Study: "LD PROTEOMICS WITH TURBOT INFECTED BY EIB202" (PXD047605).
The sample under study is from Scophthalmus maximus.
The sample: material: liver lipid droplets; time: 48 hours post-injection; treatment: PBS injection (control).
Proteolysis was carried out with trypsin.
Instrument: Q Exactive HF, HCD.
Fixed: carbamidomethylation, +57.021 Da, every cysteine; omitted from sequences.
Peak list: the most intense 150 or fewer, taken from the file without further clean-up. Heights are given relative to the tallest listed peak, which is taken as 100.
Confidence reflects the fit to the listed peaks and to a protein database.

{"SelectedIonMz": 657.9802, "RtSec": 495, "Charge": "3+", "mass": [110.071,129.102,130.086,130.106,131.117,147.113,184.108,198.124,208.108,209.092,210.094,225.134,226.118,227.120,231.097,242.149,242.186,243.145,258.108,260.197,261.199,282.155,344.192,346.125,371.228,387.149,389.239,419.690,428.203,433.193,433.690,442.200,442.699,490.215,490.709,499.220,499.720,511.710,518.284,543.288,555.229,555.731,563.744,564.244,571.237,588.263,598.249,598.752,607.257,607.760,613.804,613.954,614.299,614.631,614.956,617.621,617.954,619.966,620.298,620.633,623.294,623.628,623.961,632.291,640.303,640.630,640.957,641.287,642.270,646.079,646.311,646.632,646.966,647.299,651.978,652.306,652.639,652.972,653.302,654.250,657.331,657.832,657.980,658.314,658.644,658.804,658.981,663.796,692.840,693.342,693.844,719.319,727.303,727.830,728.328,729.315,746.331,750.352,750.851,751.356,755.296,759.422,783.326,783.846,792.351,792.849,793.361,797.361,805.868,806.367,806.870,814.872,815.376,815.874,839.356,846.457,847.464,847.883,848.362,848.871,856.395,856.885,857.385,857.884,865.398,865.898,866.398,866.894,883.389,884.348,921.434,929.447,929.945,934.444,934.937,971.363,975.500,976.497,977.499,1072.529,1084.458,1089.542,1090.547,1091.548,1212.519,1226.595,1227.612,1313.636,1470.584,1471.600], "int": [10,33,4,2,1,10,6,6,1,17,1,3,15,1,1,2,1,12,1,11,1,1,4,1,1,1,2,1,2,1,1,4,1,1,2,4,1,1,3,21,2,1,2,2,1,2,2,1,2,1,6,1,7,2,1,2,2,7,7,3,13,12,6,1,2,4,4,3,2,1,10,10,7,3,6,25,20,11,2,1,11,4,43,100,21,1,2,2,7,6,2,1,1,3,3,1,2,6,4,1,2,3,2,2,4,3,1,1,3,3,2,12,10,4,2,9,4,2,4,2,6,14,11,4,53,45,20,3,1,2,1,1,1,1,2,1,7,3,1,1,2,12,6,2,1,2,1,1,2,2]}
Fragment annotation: 110.071 [imm. H], 129.102 [y1-H2O], 130.086 [y1-NH3], 130.106 [y1-H2O+i], 147.113 [y1], 225.134 [b2-H2O], 226.118 [b2-NH3], 227.120 [b2-NH3+i], 231.097 [internal TE], 242.149 [internal LQ], 242.186 [y2-H2O], 243.145 [b2], 258.108 [internal QE], 260.197 [y2], 261.199 [y2+i], 344.192 [b3], 346.125 [internal TED], 371.228 [y3-H2O], 387.149 [internal QEE], 389.239 [y3], 433.193 [b8-H2O(2+)], 433.690 [b8-H2O(2+)+i], 442.200 [b8(2+)], 442.699 [b8(2+)+i], 490.215 [b9-H2O(2+)], 490.709 [b9-NH3(2+)], 499.220 [b9(2+)], 499.720 [b9(2+)+i], 518.284 [y4], 555.229 [b10-NH3(2+)], 555.731 [b10-NH3(2+)+i], 563.744 [b10(2+)], 564.244 [b10(2+)+i], 571.237 [b5-NH3], 588.263 [b5], 598.249 [b11-H2O(2+)], 598.752 [b11-H2O(2+)+i], 607.257 [b11(2+)], 607.760 [b11(2+)+i], 613.804 [y10(2+)], 619.966 [y16(3+)], 620.298 [y16(3+)+i], 620.633 [y16(3+)+2i], 642.270 [b6-NH3], 651.978 [precursor-H2O(3+)], 652.306 [precursor-NH3(3+)], 652.639 [precursor-NH3(3+)+i], 652.972 [precursor-NH3(3+)+2i], 653.302 [precursor-NH3(3+)+3i], 657.980 [precursor(3+)], 658.314 [precursor(3+)+i], 658.644 [precursor(3+)+2i], 658.981 [precursor(3+)+3i], 663.796 [b12(2+)], 692.840 [y12(2+)], 693.342 [y12(2+)+i], 693.844 [y12(2+)+2i], 719.319 [b13-NH3(2+)], 727.830 [b13(2+)], 728.328 [b7-H2O], 746.331 [b7], 750.352 [y13(2+)], 750.851 [y13(2+)+i], 751.356 [y13(2+)+2i], 759.422 [y6], 792.351 [b14(2+)], 792.849 [b14(2+)+i], 805.868 [y14-H2O(2+)], 806.367 [y14-H2O(2+)+i], 806.870 [y14-H2O(2+)+2i], 814.872 [y14(2+)], 815.376 [y14(2+)+i], 815.874 [y14(2+)+2i], 846.457 [y7], 847.464 [y7+i], 848.362 [b15-NH3(2+)], 848.871 [b15-NH3(2+)+i], 856.395 [y15-H2O(2+)], 865.398 [y15(2+)], 865.898 [y15(2+)+i], 866.398 [y15(2+)+2i], 866.894 [y15(2+)+3i], 883.389 [b8], 929.447 [y16(2+)], 929.945 [y16(2+)+i], 975.500 [y8], 976.497 [y8+i], 977.499 [y8+2i], 1089.542 [y9], 1090.547 [y9+i], 1091.548 [y9+2i], 1226.595 [y10], 1313.636 [y11]
Leading candidate: NKTEDASHNESLQEELK
Probability: 99%
Molecular formula: C80H130N24O34 | Calculated mass: 1970.9181 Da | Explained intensity: 75% | Precursor neutral mass: 1970.919 Da